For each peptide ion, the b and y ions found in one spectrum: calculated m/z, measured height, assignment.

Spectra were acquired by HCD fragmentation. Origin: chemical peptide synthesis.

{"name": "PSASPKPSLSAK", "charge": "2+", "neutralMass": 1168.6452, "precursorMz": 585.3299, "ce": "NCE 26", "peaks": [[147.113, 25.9, "y1"], [185.092, 17.3, "b2"], [218.150, 14.8, "y2"], [256.129, 14.8, "b3"], [305.182, 9.9, "y3"], [343.161, 45.7, "b4"], [414.253, 3.7, "y8++"], [457.769, 9.9, "y9++"], [476.759, 3.7, "b10++"], [493.287, 29.6, "y10++"], [512.277, 4.9, "b11++"], [536.803, 56.8, "y11++"], [568.309, 13.6, "b6"], [602.351, 35.8, "y6"], [730.446, 2.5, "y7"], [827.499, 100.0, "y8"], [865.478, 11.1, "b9"], [914.531, 34.6, "y9"], [952.510, 16.1, "b10"], [985.568, 27.1, "y10"], [1023.547, 35.8, "b11"], [1072.600, 16.1, "y11"]]}

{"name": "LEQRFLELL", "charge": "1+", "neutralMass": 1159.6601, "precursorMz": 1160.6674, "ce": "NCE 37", "peaks": [[243.134, 28.0, "b2"], [527.294, 33.0, "b4"], [674.362, 19.0, "b5"], [916.489, 35.0, "b7"], [918.541, 47.0, "y7"], [1047.583, 100.0, "y8"]]}

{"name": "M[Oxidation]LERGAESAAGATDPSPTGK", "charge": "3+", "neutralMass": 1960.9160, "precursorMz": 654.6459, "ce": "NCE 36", "peaks": [[147.113, 2.0, "y1"], [204.134, 11.0, "y2"], [261.127, 5.0, "b2"], [293.663, 6.0, "y6++"], [305.182, 5.0, "y3"], [337.668, 4.0, "b6++"], [402.189, 8.0, "b7++"], [402.235, 55.0, "y4"], [445.705, 20.0, "b8++"], [481.224, 6.0, "b9++"], [489.267, 11.0, "y5"], [501.249, 1.0, "y11++"], [516.743, 3.0, "b10++"], [545.253, 3.0, "b11++"], [546.270, 2.0, "b4"], [586.320, 100.0, "y6"], [603.292, 1.0, "b5"], [674.329, 7.0, "b6"], [701.346, 11.0, "y7"], [802.394, 14.0, "y8"], [803.372, 20.0, "b7"], [829.378, 2.0, "b17++"], [851.406, 2.0, "y18++"], [890.404, 14.0, "b8"], [930.453, 20.0, "y10"], [961.441, 19.0, "b9"], [1001.490, 8.0, "y11"], [1032.478, 5.0, "b10"], [1072.527, 1.0, "y12"], [1089.499, 6.0, "b11"], [1160.536, 1.0, "b12"]]}

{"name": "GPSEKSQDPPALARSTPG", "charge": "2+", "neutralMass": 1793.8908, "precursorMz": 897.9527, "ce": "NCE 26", "peaks": [[155.081, 1.0, "b2"], [173.092, 2.0, "y2"], [242.114, 2.0, "b3"], [371.156, 7.0, "b4"], [499.251, 7.0, "b5"], [517.273, 2.0, "y5"], [586.283, 4.0, "b6"], [588.310, 4.0, "y6"], [701.394, 3.0, "y7"], [712.878, 6.0, "y14++"], [714.342, 5.0, "b7"], [717.870, 2.0, "b14++"], [761.386, 2.0, "b15++"], [777.400, 2.0, "y15++"], [811.910, 18.0, "b16++"], [820.916, 1.0, "y16++"], [829.369, 65.0, "b8"], [860.437, 1.0, "b17++"], [869.484, 4.0, "y9"], [926.421, 1.0, "b9"], [966.537, 100.0, "y10"], [1081.564, 6.0, "y11"], [1094.511, 1.0, "b11"], [1207.595, 2.0, "b12"], [1209.622, 3.0, "y12"], [1278.632, 1.0, "b13"], [1296.654, 11.0, "y13"], [1424.749, 1.0, "y14"]]}

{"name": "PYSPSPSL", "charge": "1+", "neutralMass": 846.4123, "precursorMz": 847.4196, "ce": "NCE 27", "peaks": [[261.123, 11.0, "b2"], [316.187, 100.0, "y3"], [348.155, 22.0, "b3"], [403.219, 18.0, "y4"], [500.271, 81.0, "y5"], [532.240, 33.0, "b5"], [587.304, 32.0, "y6"], [716.325, 7.0, "b7"]]}

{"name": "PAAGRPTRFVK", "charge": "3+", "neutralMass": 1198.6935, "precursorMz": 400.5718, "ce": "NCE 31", "peaks": [[147.113, 39.0, "y1"], [169.097, 28.0, "b2"], [197.128, 7.0, "y3++"], [227.132, 5.0, "b5++"], [240.134, 4.0, "b3"], [246.181, 4.0, "y2"], [275.179, 2.0, "y4++"], [297.156, 3.0, "b4"], [325.703, 8.0, "y5++"], [374.229, 100.0, "y6++"], [393.250, 2.0, "y3"], [404.233, 100.0, "b8++"], [452.280, 18.0, "y7++"], [453.257, 47.0, "b5"], [477.767, 62.0, "b9++"], [480.791, 45.0, "y8++"], [516.309, 14.0, "y9++"], [527.301, 48.0, "b10++"], [549.351, 28.0, "y4"], [650.398, 15.0, "y5"], [747.451, 42.0, "y6"], [903.552, 6.0, "y7"], [960.574, 2.0, "y8"]]}

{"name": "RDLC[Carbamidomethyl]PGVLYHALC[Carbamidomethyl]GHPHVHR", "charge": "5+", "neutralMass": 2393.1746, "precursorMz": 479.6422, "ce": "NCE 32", "peaks": [[175.119, 38.0, "y1"], [272.135, 82.0, "b2"], [274.656, 17.0, "y4++"], [312.178, 17.0, "y2"], [323.183, 47.0, "y5++"], [350.166, 2.0, "b6++"], [385.219, 100.0, "b3"], [411.246, 22.0, "y3"], [420.223, 2.0, "y7++"], [440.888, 28.0, "y11+++"], [495.242, 16.0, "y12+++"], [500.238, 18.0, "y8++"], [532.937, 15.0, "y13+++"], [545.250, 70.0, "b4"], [548.305, 14.0, "y4"], [556.780, 25.0, "y9++"], [565.960, 9.0, "y14+++"], [584.967, 18.0, "y15+++"], [592.299, 59.0, "y10++"], [617.318, 35.0, "y16+++"], [645.358, 87.0, "y5"], [660.828, 51.0, "y11++"], [699.324, 22.0, "b6"], [742.360, 36.0, "y12++"], [782.417, 3.0, "y6"], [798.902, 18.0, "y13++"], [839.438, 10.0, "y7"], [848.436, 3.0, "y14++"], [876.947, 14.0, "y15++"], [999.469, 10.0, "y8"], [1112.553, 11.0, "y9"], [1183.590, 11.0, "y10"]]}

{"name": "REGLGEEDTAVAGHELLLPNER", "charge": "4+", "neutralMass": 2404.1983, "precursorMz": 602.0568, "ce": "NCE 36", "peaks": [[175.119, 12.0, "y1"], [258.132, 11.0, "y4++"], [286.151, 4.0, "b2"], [304.162, 2.0, "y2"], [343.172, 5.0, "b3"], [418.204, 8.0, "y3"], [456.257, 23.0, "b4"], [494.223, 10.0, "b9++"], [513.278, 24.0, "b5"], [515.257, 100.0, "y4"], [560.809, 11.0, "y9++"], [589.320, 7.0, "y10++"], [624.838, 14.0, "y11++"], [628.341, 30.0, "y5"], [642.321, 44.0, "b6"], [674.373, 14.0, "y12++"], [709.891, 11.0, "y13++"], [711.834, 11.0, "b14++"], [741.425, 30.0, "y6"], [744.369, 2.0, "b21+++"], [760.415, 5.0, "y14++"], [771.363, 15.0, "b7"], [776.355, 47.0, "b15++"], [817.928, 2.0, "y15++"], [832.897, 23.0, "b16++"], [854.509, 27.0, "y7"], [882.450, 1.0, "y16++"], [886.390, 30.0, "b8"], [889.439, 2.0, "b17++"], [983.552, 26.0, "y8"], [987.438, 6.0, "b9"], [1058.475, 9.0, "b10"], [1120.611, 4.0, "y9"], [1157.543, 2.0, "b11"], [1177.632, 9.0, "y10"], [1248.670, 8.0, "y11"], [1285.602, 7.0, "b13"]]}

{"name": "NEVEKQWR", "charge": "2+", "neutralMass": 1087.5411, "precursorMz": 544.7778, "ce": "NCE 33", "peaks": [[175.119, 15.0, "y1"], [244.093, 70.0, "b2"], [309.180, 5.0, "y4++"], [343.161, 21.0, "b3"], [361.198, 19.0, "y2"], [373.701, 6.0, "y5++"], [423.235, 30.0, "y6++"], [487.756, 17.0, "y7++"], [489.257, 32.0, "y3"], [617.352, 53.0, "y4"], [746.394, 100.0, "y5"], [845.463, 95.0, "y6"], [974.505, 6.0, "y7"]]}

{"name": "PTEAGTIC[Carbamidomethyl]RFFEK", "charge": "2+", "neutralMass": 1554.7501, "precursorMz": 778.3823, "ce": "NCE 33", "peaks": [[147.113, 30.0, "y1"], [199.108, 59.0, "b2"], [276.155, 19.0, "y2"], [328.150, 54.0, "b3"], [399.187, 25.0, "b4"], [423.224, 12.0, "y3"], [493.740, 6.0, "b9++"], [557.257, 3.0, "b6"], [567.274, 11.0, "b10++"], [570.292, 10.0, "y4"], [579.292, 6.0, "y9++"], [614.811, 23.0, "y10++"], [640.808, 6.0, "b11++"], [670.341, 17.0, "b7"], [679.332, 38.0, "y11++"], [705.330, 14.0, "b12++"], [726.393, 16.0, "y5"], [729.856, 53.0, "y12++"], [886.424, 45.0, "y6"], [986.472, 7.0, "b9"], [999.508, 33.0, "y7"], [1100.556, 49.0, "y8"], [1133.541, 10.0, "b10"], [1157.577, 100.0, "y9"], [1228.614, 80.0, "y10"], [1280.609, 15.0, "b11"], [1357.657, 54.0, "y11"], [1409.652, 14.0, "b12"], [1458.705, 32.0, "y12"]]}

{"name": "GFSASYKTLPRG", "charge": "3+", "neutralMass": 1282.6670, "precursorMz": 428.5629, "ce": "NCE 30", "peaks": [[205.097, 12.0, "b2"], [292.129, 2.0, "b3"], [329.193, 22.0, "y3"], [336.214, 7.0, "y6++"], [363.166, 3.0, "b4"], [417.745, 6.0, "y7++"], [442.277, 14.0, "y4"], [461.261, 25.0, "y8++"], [496.780, 16.0, "y9++"], [540.296, 100.0, "y10++"], [543.325, 57.0, "y5"], [671.420, 26.0, "y6"], [834.483, 8.0, "y7"], [921.515, 8.0, "y8"]]}

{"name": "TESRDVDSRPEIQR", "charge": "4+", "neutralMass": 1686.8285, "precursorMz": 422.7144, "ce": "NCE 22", "peaks": [[231.098, 8.0, "b2"], [295.132, 1.0, "b5++"], [443.249, 32.0, "y7++"], [486.587, 100.0, "y12+++"], [500.762, 11.0, "y8++"], [529.601, 48.0, "y13+++"], [550.296, 1.0, "y9++"]]}

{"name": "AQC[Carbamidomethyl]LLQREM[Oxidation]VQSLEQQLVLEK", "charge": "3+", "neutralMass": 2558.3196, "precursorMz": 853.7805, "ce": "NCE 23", "peaks": [[200.103, 40.0, "b2"], [360.134, 20.0, "b3"], [389.239, 60.0, "y3"], [488.308, 20.0, "y4"], [573.773, 20.0, "b9++"], [687.337, 40.0, "b11++"], [730.853, 20.0, "b12++"], [857.509, 20.0, "y7"], [923.491, 40.0, "y15++"], [986.552, 40.0, "y8"], [987.520, 60.0, "y16++"], [1044.062, 20.0, "y17++"], [1086.051, 40.0, "b18++"], [1099.636, 20.0, "y9"], [1100.604, 40.0, "y18++"], [1180.619, 100.0, "y19++"], [1186.668, 40.0, "y10"]]}